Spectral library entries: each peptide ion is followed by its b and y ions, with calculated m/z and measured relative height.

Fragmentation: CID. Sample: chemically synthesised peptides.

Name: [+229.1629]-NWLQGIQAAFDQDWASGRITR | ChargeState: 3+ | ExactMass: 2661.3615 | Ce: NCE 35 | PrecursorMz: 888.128
# MZ, abundance [%], Annotation
344.213, 6, b1
345.206, 2, y6^2
380.725, 3, y7^2
389.251, 3, y3
473.764, 100, y8^2
530.292, 10, b2
531.278, 5, y9^2
595.307, 69, y10^2
602.373, 2, y5
643.377, 11, b3
652.821, 3, y11^2
689.405, 3, y6
726.355, 4, y12^2
760.442, 2, y7
761.873, 3, y13^2
771.435, 14, b4
797.392, 5, y14^2
828.457, 14, b5
917.963, 3, y16^2
941.541, 11, b6
946.522, 21, y8
1010.503, 7, y18^2
1061.549, 1, y9
1067.045, 14, y19^2
1069.599, 8, b7
1137.566, 7, b18^2
1140.636, 7, b8
1160.085, 19, y20^2
1189.607, 4, y10
1194.108, 5, b19^2
1211.673, 7, b9
1244.632, 19, b20^2
1358.742, 3, b10
1473.769, 27, b11
1716.854, 22, b13
//

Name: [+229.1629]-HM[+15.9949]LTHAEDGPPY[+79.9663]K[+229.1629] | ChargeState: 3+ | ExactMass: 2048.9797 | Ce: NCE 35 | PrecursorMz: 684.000
# MZ, abundance [%], Annotation
358.683, 21, y3^2
367.229, 4, b1
376.276, 6, y1
407.209, 85, y4^2
433.231, 15, b5^2
435.720, 35, y5^2
468.750, 20, b6^2
493.233, 3, y6^2
514.265, 3, b2
533.271, 36, b7^2
557.755, 2, y7^2
590.785, 100, b8^2
593.273, 4, y8^2
619.305, 54, y2
627.349, 5, b3
667.822, 14, b10^2
712.326, 3, y10^2
716.358, 26, y3
728.396, 8, b4
768.868, 1, y11^2
813.411, 32, y4
837.863, 2, b12^2
842.386, 3, y12^2
865.455, 10, b5
870.432, 60, y5
936.492, 3, b6
985.459, 14, y6
1065.535, 4, b7
1114.502, 2, y7
1180.562, 14, b8
1185.539, 3, y8
1237.583, 16, b9
//

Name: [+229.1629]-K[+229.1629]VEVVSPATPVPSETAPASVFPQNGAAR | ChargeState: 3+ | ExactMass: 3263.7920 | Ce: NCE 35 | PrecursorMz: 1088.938
# MZ, abundance [%], Annotation
374.215, 1, y4
408.273, 3, b3^2
457.807, 3, b4^2
488.258, 2, y5
507.342, 9, b5^2
550.858, 17, b6^2
587.428, 3, b1
599.384, 2, b7^2
607.817, 6, y12^2
616.316, 1, y6
634.903, 16, b8^2
643.336, 3, y13^2
685.426, 64, b9^2
686.497, 5, b2
713.369, 53, y7
733.953, 6, b10^2
758.381, 1, y15^2
783.487, 42, b11^2
815.539, 4, b3
832.013, 3, b12^2
850.424, 79, y17^2
860.437, 45, y8
875.529, 3, b13^2
914.608, 6, b4
940.051, 12, b14^2
948.484, 35, y19^2
959.506, 9, y9
990.575, 21, b15^2
999.008, 15, y20^2
1013.676, 19, b5
1026.093, 92, b16^2
1034.526, 2, y21^2
1046.538, 11, y10
1074.620, 5, b17^2
1100.708, 22, b6
1110.138, 9, b18^2
1117.575, 4, y11
1126.569, 4, y23^2
1153.654, 9, b19^2
1176.103, 1, y24^2
1197.761, 3, b7
1203.188, 22, b20^2
1214.628, 100, y12
1268.798, 10, b8
1276.722, 57, b21^2
1285.665, 13, y13
1325.249, 4, b22^2
1369.846, 33, b9
1386.712, 15, y14
1446.300, 4, b24^2
1510.329, 4, b26^2
1515.755, 4, y15
1545.847, 5, b27^2
1565.967, 58, b11
1602.787, 1, y16
1699.840, 49, y17
1798.908, 1, y18
1895.961, 12, y19
1980.142, 1, b15
//

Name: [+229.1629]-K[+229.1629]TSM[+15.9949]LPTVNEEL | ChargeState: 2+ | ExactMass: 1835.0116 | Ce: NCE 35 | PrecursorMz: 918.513
# MZ, abundance [%], Annotation
504.230, 5, y4
587.428, 16, b1
603.298, 5, y5
617.367, 26, b7^2
666.902, 47, b8^2
688.476, 11, b2
723.923, 53, b9^2
775.508, 5, b3
788.444, 89, b10^2
801.399, 53, y7
852.966, 100, b11^2
922.543, 5, b4
1035.627, 63, b5
1233.728, 11, b7
1332.796, 16, b8
//

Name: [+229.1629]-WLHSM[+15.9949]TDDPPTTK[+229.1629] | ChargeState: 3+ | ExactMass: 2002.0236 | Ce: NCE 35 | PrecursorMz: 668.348
# MZ, abundance [%], Annotation
338.216, 6, y4^2
376.276, 6, y1
377.216, 6, b4^2
386.742, 74, y5^2
416.250, 2, b1
444.255, 2, y6^2
450.734, 5, b5^2
477.323, 6, y2
501.769, 3, y7^2
529.334, 4, b2
558.771, 20, b7^2
578.371, 7, y3
616.284, 100, b8^2
625.810, 2, y9^2
675.424, 19, y4
753.424, 1, b4
763.861, 2, b11^2
772.477, 71, y5
814.385, 2, b12^2
887.504, 9, y6
1002.531, 1, y7
1103.578, 1, y8
1116.535, 2, b7
1231.562, 22, b8
//

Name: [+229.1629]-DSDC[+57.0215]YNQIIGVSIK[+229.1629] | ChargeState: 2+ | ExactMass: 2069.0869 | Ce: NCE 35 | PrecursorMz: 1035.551
# MZ, abundance [%], Annotation
345.197, 11, b1
376.276, 35, y1
432.229, 4, b2
489.360, 16, y2
547.256, 64, b3
576.392, 75, y3
675.460, 13, y4
707.287, 14, b4
732.482, 100, y5
845.566, 74, y6
870.350, 17, b5
958.650, 31, y7
984.393, 27, b6
1086.708, 13, y8
1112.452, 67, b7
1200.751, 17, y9
1225.536, 77, b8
1338.620, 67, b9
1363.815, 9, y10
1395.641, 25, b10
1494.710, 44, b11
1523.845, 37, y11
1581.742, 9, b12
1638.872, 3, y12
1694.826, 6, b13
1725.904, 11, y13
//

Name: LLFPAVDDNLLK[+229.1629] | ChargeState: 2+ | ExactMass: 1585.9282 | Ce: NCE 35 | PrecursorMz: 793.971
# MZ, abundance [%], Annotation
374.244, 2, b3
376.276, 14, y1
473.774, 2, y6^2
489.360, 13, y2
523.308, 1, y7^2
542.334, 2, b5
558.827, 1, y8^2
602.444, 3, y3
607.353, 100, y9^2
641.402, 9, b6
680.887, 57, y10^2
716.487, 6, y4
737.429, 1, y11^2
756.429, 4, b7
831.514, 3, y5
871.456, 1, b8
946.541, 16, y6
985.499, 1, b9
1045.609, 6, y7
1098.583, 4, b10
1116.646, 2, y8
1211.667, 8, b11
1213.699, 16, y9
1360.767, 2, y10
//

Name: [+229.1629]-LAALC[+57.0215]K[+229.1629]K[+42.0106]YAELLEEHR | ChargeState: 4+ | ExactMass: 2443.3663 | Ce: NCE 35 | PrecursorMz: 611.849
# MZ, abundance [%], Annotation
175.119, 2, y1
285.635, 2, y4^2
312.178, 20, y2
342.177, 6, y5^2
343.254, 8, b1
398.719, 4, y6^2
414.291, 4, b2
429.274, 31, b7^3
441.220, 24, y3
463.241, 3, y7^2
483.628, 20, b8^3
485.328, 23, b3
498.759, 6, y8^2
507.307, 18, b9^3
550.321, 9, b10^3
558.354, 19, b6^2
570.263, 93, y4
580.291, 4, y9^2
588.016, 2, b11^3
598.413, 22, b4
625.711, 3, b12^3
643.407, 58, b7^2
665.344, 3, y10^2
668.725, 1, b13^3
677.701, 1, y14^3
683.347, 100, y5
724.939, 52, b8^2
758.443, 6, b5
760.457, 27, b9^2
796.431, 47, y6
824.978, 100, b10^2
843.972, 4, y11^2
881.521, 44, b11^2
923.988, 2, y12^2
925.474, 40, y7
938.063, 6, b12^2
996.511, 15, y8
1002.584, 3, b13^2
1067.105, 5, b14^2
1159.574, 4, y9
//

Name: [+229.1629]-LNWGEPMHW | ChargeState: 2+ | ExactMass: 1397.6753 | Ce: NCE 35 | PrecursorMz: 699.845
# MZ, abundance [%], Annotation
342.156, 26, y2
343.254, 11, b1
457.297, 5, b2
473.197, 3, y3
570.249, 37, y4
597.800, 60, b8^2
643.377, 8, b3
756.313, 3, y6
829.441, 100, b5
926.493, 6, b6
942.393, 2, y7
1056.436, 3, y8
1057.534, 83, b7
1194.593, 3, b8
//

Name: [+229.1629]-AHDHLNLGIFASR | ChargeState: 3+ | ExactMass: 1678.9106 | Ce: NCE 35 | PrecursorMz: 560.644
# MZ, abundance [%], Annotation
175.119, 3, y1
262.151, 2, y2
277.150, 3, b3^2
301.207, 5, b1
333.188, 8, y3
345.680, 85, b4^2
402.222, 37, b5^2
438.266, 10, b2
439.248, 3, y8^2
459.243, 85, b6^2
480.257, 38, y4
515.785, 85, b7^2
544.296, 37, b8^2
553.293, 29, b3
564.320, 2, y10^2
593.341, 23, y5
600.838, 21, b9^2
621.833, 6, y11^2
650.362, 100, y6
674.372, 11, b10^2
690.352, 26, b4
709.891, 6, b11^2
753.407, 7, b12^2
763.446, 55, y7
803.436, 3, b5
877.489, 71, y8
990.573, 15, y9
1127.632, 1, y10
//

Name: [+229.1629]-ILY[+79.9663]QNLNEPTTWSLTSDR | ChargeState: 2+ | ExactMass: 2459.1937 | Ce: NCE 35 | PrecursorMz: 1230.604
# MZ, abundance [%], Annotation
343.254, 1, b1
377.178, 4, y3
456.338, 12, b2
478.226, 6, y4
582.288, 2, y10^2
591.310, 7, y5
678.342, 22, y6
699.368, 17, b3
760.373, 2, y13^2
817.394, 3, y14^2
827.427, 9, b4
864.421, 16, y7
881.424, 4, y15^2
941.469, 18, b5
965.469, 15, y8
1002.939, 4, y16^2
1054.554, 20, b6
1059.481, 7, y17^2
1066.516, 10, y9
1163.569, 100, y10
1168.596, 57, b7
1292.612, 24, y11
1297.639, 76, b8
1394.692, 3, b9
1406.655, 23, y12
1495.740, 3, b10
1519.739, 13, y13
1596.787, 2, b11
1633.782, 8, y14
1761.840, 6, y15
1782.867, 3, b12
1869.899, 2, b13
1982.983, 5, b14
//